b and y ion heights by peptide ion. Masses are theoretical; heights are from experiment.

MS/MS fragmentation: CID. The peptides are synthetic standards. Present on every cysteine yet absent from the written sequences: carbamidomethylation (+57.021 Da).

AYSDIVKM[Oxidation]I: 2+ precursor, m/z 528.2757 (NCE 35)
235.1077 = 185 (b2)
279.1373 = 154 (y2)
310.1960 = 4 (y5^2)
322.1397 = 68 (b3)
389.2107 = 21 (b7^2)
407.2323 = 309 (y3)
411.2255 = 36 (y7^2)
437.1667 = 83 (b4)
462.7284 = 1000 (b8^2)
492.7572 = 64 (y8^2)
506.3007 = 511 (y4)
550.2507 = 195 (b5)
619.3848 = 100 (y5)
649.3192 = 268 (b6)
734.4117 = 126 (y6)
777.4141 = 169 (b7)
821.4437 = 591 (y7)
924.4495 = 257 (b8)
984.5070 = 4 (y8)

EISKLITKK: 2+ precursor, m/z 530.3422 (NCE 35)
243.1339 = 125 (b2)
245.1734 = 3 (y4^2)
275.2078 = 140 (y2)
286.1761 = 6 (b5^2)
330.1660 = 27 (b3)
365.7629 = 59 (y6^2)
376.2554 = 358 (y3)
393.2420 = 2 (b7^2)
409.2789 = 575 (y7^2)
457.2895 = 429 (b8^2)
458.2609 = 133 (b4)
465.8210 = 719 (y8^2)
489.3395 = 450 (y4)
571.3450 = 129 (b5)
602.4236 = 563 (y5)
684.4291 = 288 (b6)
730.5186 = 172 (y6)
785.4767 = 205 (b7)
817.5505 = 1000 (y7)
913.5717 = 995 (b8)
930.6346 = 15 (y8)

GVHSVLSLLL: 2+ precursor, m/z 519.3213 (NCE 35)
157.0972 = 1 (b2)
240.6319 = 1 (b5^2)
245.1860 = 94 (y2)
294.1561 = 2 (b3)
297.1739 = 1 (b6^2)
340.6899 = 1 (b7^2)
358.2700 = 10 (y3)
381.1881 = 2 (b4)
397.2320 = 136 (b8^2)
445.3021 = 300 (y4)
453.7740 = 1000 (b9^2)
480.2565 = 11 (b5)
490.8106 = 14 (y9^2)
558.3861 = 7 (y5)
593.3406 = 46 (b6)
657.4545 = 1 (y6)
680.3726 = 28 (b7)
744.4866 = 2 (y7)
793.4567 = 235 (b8)
881.5455 = 1 (y8)
906.5407 = 133 (b9)
980.6139 = 1 (y9)

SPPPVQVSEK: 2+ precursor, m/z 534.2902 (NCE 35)
185.0921 = 70 (b2)
276.1554 = 2 (y2)
282.1448 = 30 (b3)
345.1951 = 2 (y6^2)
363.1874 = 11 (y3)
379.1976 = 1 (b4)
393.7214 = 7 (y7^2)
442.2478 = 1000 (y8^2)
462.2558 = 7 (y4)
478.2660 = 8 (b5)
490.7742 = 105 (y9^2)
590.3144 = 5 (y5)
606.3246 = 4 (b6)
689.3828 = 5 (y6)
705.3930 = 8 (b7)
786.4356 = 113 (y7)
792.4250 = 3 (b8)
883.4883 = 520 (y8)
921.4677 = 7 (b9)
980.5411 = 1 (y9)

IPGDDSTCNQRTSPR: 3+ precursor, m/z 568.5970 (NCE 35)
175.1190 = 3 (y1)
211.1441 = 35 (b2)
268.1656 = 5 (b3)
272.1717 = 11 (y2)
359.2037 = 5 (y3)
372.7092 = 8 (y6^2)
383.1925 = 26 (b4)
429.7307 = 10 (y7^2)
460.2514 = 15 (y4)
498.2195 = 35 (b5)
509.7460 = 30 (y8^2)
560.2698 = 72 (y9^2)
603.7858 = 295 (y10^2)
616.3525 = 1 (y5)
622.7698 = 11 (b11^2)
661.2993 = 200 (y11^2)
673.2937 = 8 (b12^2)
686.2991 = 7 (b7)
716.8097 = 10 (b13^2)
718.8128 = 105 (y12^2)
744.4111 = 18 (y6)
747.3235 = 1000 (y13^2)
765.3361 = 9 (b14^2)
795.8499 = 792 (y14^2)
846.3298 = 2 (b8)
960.3727 = 1 (b9)
1018.4847 = 1 (y8)
1206.5645 = 1 (y10)

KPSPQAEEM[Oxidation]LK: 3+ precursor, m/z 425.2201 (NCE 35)
147.1128 = 41 (y1)
157.0972 = 31 (b3^2)
205.6235 = 14 (b4^2)
226.1550 = 914 (b2)
260.1969 = 83 (y2)
268.6411 = 53 (y4^2)
269.6528 = 636 (b5^2)
305.1714 = 685 (b6^2)
313.1870 = 334 (b3)
333.1624 = 264 (y5^2)
368.6809 = 560 (y6^2)
369.6927 = 865 (b7^2)
407.2323 = 159 (y3)
410.2398 = 99 (b4)
432.7102 = 15 (y7^2)
434.2140 = 73 (b8^2)
481.2366 = 144 (y8^2)
507.7317 = 158 (b9^2)
524.7526 = 461 (y9^2)
536.2748 = 1000 (y4)
538.2984 = 686 (b5)
564.2737 = 92 (b10^2)
573.2790 = 38 (y10^2)
609.3355 = 288 (b6)
665.3174 = 788 (y5)
736.3546 = 875 (y6)
738.3781 = 100 (b7)
864.4131 = 3 (y7)
867.4207 = 1 (b8)
1014.4561 = 1 (b9)

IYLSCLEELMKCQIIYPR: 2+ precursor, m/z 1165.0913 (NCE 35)
390.2387 = 9 (b3)
435.2350 = 349 (y3)
477.2708 = 19 (b4)
548.3191 = 210 (y4)
637.3014 = 44 (b5)
661.3596 = 176 (y10^2)
661.4032 = 176 (y5)
725.8809 = 52 (y11^2)
750.3855 = 47 (b6)
789.4617 = 232 (y6)
790.4022 = 111 (y12^2)
846.9442 = 51 (y13^2)
879.4280 = 112 (b7)
891.4354 = 13 (b14^2)
926.9595 = 136 (y14^2)
949.4924 = 1000 (y7)
970.4756 = 322 (y15^2)
1008.4706 = 281 (b8)
1027.0176 = 171 (y16^2)
1077.5874 = 932 (y8)
1078.0354 = 932 (b17^2)
1108.5492 = 186 (y17^2)
1121.5547 = 485 (b9)
1208.6278 = 765 (y9)
1252.5952 = 193 (b10)
1321.7119 = 469 (y10)
1380.6902 = 34 (b11)
1450.7545 = 374 (y11)
1540.7208 = 105 (b12)
1579.7971 = 382 (y12)
1668.7794 = 86 (b13)
1692.8811 = 132 (y13)
1781.8634 = 111 (b14)
1852.9119 = 61 (y14)
1894.9475 = 173 (b15)
1939.9438 = 53 (y15)

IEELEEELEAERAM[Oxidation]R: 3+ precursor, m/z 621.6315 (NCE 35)
175.1190 = 1 (y1)
197.0994 = 5 (y3^2)
243.1339 = 82 (b2)
275.1499 = 3 (y4^2)
322.1544 = 5 (y2)
339.6712 = 3 (y5^2)
372.1765 = 39 (b3)
375.1898 = 8 (y6^2)
393.1915 = 2 (y3)
439.7111 = 21 (y7^2)
485.2606 = 63 (b4)
496.2531 = 17 (y8^2)
549.2926 = 13 (y4)
560.7744 = 33 (y9^2)
625.2957 = 3 (y10^2)
678.3351 = 1 (y5)
689.8170 = 191 (y11^2)
743.3458 = 6 (b6)
746.3590 = 199 (y12^2)
749.3723 = 2 (y6)
771.3701 = 8 (b13^2)
810.8803 = 1000 (y13^2)
844.8878 = 11 (b14^2)
872.3884 = 5 (b7)
875.4016 = 219 (y14^2)
878.4149 = 3 (y7)
985.4724 = 3 (b8)
991.4990 = 4 (y8)
1114.5150 = 7 (b9)
1314.5947 = 1 (b11)

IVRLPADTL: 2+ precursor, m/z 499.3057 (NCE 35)
213.1598 = 46 (b2)
233.1496 = 115 (y2)
290.2025 = 1 (b5^2)
325.7210 = 5 (b6^2)
348.1765 = 18 (y3)
369.2609 = 93 (b3)
383.2345 = 26 (b7^2)
433.7584 = 1000 (b8^2)
442.7636 = 15 (y8^2)
482.3449 = 161 (b4)
516.2664 = 117 (y5)
579.3977 = 16 (b5)
629.3505 = 73 (y6)
650.4348 = 96 (b6)
765.4617 = 222 (b7)
785.4516 = 144 (y7)
866.5094 = 161 (b8)
884.5200 = 16 (y8)